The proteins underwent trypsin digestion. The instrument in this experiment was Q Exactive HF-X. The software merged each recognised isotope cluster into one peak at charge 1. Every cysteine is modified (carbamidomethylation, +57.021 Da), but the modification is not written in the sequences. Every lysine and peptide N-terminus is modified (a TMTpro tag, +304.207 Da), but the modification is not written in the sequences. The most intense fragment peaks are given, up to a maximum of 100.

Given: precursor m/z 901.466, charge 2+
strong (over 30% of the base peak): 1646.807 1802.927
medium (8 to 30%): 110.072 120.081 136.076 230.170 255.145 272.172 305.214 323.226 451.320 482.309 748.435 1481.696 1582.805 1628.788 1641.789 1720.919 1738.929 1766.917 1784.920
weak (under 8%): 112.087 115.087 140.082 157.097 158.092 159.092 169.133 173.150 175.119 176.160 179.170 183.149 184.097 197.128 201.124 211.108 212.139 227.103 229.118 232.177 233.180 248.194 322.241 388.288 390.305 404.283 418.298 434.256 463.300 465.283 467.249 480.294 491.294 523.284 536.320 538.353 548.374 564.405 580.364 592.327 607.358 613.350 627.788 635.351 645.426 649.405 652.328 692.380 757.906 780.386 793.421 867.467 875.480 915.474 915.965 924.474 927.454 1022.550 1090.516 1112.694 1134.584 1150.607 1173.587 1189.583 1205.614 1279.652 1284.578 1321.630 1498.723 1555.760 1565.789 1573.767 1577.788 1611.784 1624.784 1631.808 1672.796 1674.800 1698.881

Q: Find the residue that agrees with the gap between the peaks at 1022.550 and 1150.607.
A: The residue matching the gap of 128.057 is glutamine (Q), residue mass 128.059.

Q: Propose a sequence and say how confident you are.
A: W[Dioxidation]EQFYVMPLPR (confidence 0.90)

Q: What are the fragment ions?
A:
112.087	immonium R-NH3
120.081	immonium F
136.076	immonium Y
158.092	y1-NH3+
159.092	immonium W
175.119	y1+
255.145	y2-NH3+
272.172	y2+
305.214	tag ion
465.283	y4-NH3+
482.309	y4+
523.284	b1+
613.350	y5+
652.328	b2+
780.386	b3+
875.480	y7+
927.454	b4+
1022.550	y8+
1090.516	b5+
1150.607	y9+
1189.583	b6+
1279.652	y10+

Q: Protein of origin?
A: Titin (TTN, A0A9F5I8Y1), residues 31326 to 31336.

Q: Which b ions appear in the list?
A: b1, b2, b3, b4, b5 and b6.

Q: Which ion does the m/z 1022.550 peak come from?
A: mz=1022.550; ion=y8+; description=the last 8 residues (FYVMPLPR), charge 1+